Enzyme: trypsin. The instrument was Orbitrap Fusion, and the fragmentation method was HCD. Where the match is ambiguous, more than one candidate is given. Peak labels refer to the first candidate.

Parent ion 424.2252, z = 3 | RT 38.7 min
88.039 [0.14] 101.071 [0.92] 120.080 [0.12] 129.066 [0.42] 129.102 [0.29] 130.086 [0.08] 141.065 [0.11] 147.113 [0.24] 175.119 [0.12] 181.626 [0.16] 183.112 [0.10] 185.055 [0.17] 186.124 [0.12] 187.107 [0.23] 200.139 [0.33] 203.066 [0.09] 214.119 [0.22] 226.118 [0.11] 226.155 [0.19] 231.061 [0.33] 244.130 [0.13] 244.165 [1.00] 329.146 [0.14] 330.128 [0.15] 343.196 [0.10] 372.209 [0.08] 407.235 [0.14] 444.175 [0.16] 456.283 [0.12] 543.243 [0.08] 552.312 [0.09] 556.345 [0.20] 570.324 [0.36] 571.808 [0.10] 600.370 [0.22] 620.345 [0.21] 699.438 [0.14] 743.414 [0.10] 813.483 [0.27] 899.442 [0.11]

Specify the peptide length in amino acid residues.
12 residues in total.

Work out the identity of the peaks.
y1+ = 147.113, y2+ = 244.165, y5+ = 600.370, y6+ = 699.438, y7+ = 813.483, y9+++ = 343.196, y10++ = 571.808, b2+ = 129.066, y1-H2O+ = 129.102, y1-NH3+ = 130.086, y2-H2O+ = 226.155, a2+ = 101.071, VN-CO internal = 186.124, DD-CO internal = 203.066, VN internal = 214.119, DD internal = 231.061, DK internal = 244.130, DVN internal = 329.146, DDV internal = 330.128, DDVN internal = 444.175, VDKI internal = 456.283, Imm-D = 88.039

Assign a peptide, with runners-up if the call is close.
#1 GADDVNVDKIPK	0.99